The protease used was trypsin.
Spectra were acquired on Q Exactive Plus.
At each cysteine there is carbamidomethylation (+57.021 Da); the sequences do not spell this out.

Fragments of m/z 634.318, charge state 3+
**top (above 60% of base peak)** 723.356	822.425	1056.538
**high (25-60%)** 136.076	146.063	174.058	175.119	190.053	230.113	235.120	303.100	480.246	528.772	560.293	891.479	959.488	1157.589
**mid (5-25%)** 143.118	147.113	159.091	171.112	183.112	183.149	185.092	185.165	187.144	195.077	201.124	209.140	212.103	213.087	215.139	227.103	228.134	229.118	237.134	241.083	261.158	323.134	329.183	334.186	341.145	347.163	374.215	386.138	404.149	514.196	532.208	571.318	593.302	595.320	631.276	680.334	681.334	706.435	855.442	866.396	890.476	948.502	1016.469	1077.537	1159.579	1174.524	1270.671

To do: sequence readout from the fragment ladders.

The uncharged mass of the precursor at m/z 634.318 (3+) is 1899.932 Da.

y-ion series, C-terminus onward, starting at 19.018 (water plus a proton):
y1 175.119: +156.101 = R
y3 374.215: +199.096 = possibly A + Q (order not shown)
y4 560.293: +186.078 = W
y5 723.356: +163.063 = Y
y6 822.425: +99.069 = V
y7 959.488: +137.063 = H
y8 1056.538: +97.050 = P
y9 1157.589: +101.051 = T
y10 1270.671: +113.082 = L/I
Between the last y ion and the whole peptide (MH+): 630.27 = an unread stretch

b ions, from the N-terminus, starting at a proton (1.007):
b1 174.058: +173.051 = M with the terminal +42.01
b2 303.100: +129.042 = E
b3 404.149: +101.049 = T
b4 532.208: +128.059 = Q
b5 631.276: +99.068 = V

These singly charged ions give only part of the sequence: (+42.01)-METQVLTPHVYW<gap 199.096>R. I and L are not distinguished.

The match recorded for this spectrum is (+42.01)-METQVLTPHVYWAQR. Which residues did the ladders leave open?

199.096: AQ, 199.096 by calculation
Total: 1899.930 Da calculated, 1899.932 Da from the precursor.

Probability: 99%
Fragment matches: y5 at 723.356; y8 at 1056.538; y6 at 822.425; imm. Y at 136.076; int TQ at 230.113; b1 at 174.058; y1 at 175.119; int PH at 235.120; a1 at 146.063; b2 at 303.100; y8^2+ at 528.772; y7^2+ at 480.246; y9 at 1157.589; y7 at 959.488; y4 at 560.293; y10 at 1270.671; int LT-CO at 187.144; int HV-CO at 209.140; b4 at 532.208; int HV at 237.134; b3 at 404.149; int LT at 215.139; y14-H2O^2+ at 855.442; int TQV at 329.183; b4-H2O at 514.196; int PHV at 334.186; int TQ-H2O at 212.103; imm. W at 159.091; b5 at 631.276; int QV at 228.134; y3 at 374.215; b3-H2O at 386.138